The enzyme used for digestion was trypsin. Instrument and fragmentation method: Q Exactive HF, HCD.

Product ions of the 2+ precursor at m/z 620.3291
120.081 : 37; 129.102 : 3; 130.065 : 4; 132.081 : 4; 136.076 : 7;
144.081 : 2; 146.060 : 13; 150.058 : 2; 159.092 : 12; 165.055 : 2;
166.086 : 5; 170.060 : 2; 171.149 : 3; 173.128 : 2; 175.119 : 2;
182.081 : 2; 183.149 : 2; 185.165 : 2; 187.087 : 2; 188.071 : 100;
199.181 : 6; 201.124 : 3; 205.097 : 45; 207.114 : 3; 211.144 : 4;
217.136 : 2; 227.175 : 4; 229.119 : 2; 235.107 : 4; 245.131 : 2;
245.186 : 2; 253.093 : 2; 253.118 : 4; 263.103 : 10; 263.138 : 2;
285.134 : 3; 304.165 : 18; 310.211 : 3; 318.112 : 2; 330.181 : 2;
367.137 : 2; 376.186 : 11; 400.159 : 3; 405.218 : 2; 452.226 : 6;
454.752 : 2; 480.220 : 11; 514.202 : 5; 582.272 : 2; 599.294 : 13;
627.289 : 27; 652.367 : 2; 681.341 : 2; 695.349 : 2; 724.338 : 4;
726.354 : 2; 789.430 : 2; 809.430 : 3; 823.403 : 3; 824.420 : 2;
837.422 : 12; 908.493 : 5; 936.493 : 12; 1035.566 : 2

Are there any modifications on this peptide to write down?
Modifications to report: none.

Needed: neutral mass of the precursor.
From (m/z − 1.00728) × 2 we get 1238.644 Da.

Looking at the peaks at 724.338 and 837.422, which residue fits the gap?
Gap of 113.084 observed, consistent with residue mass 113.084 for leucine or isoleucine (L/I).

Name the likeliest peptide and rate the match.
LNDHFPLVVW - 99%

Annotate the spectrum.
y1 205.097
y2 304.165
b4 480.220
b5 627.289
b6 724.338
b7 837.422
b8 936.493
b9 1035.566
y1-H2O 187.087
a4 452.226
a5 599.294
a7 809.430
a8 908.493
internal PLV 310.211
internal NDH 367.137
internal DHF 400.159
internal NDHF 514.202
F immonium 120.081
W immonium 159.092

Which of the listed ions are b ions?
b4, b5, b6, b7, b8 and b9.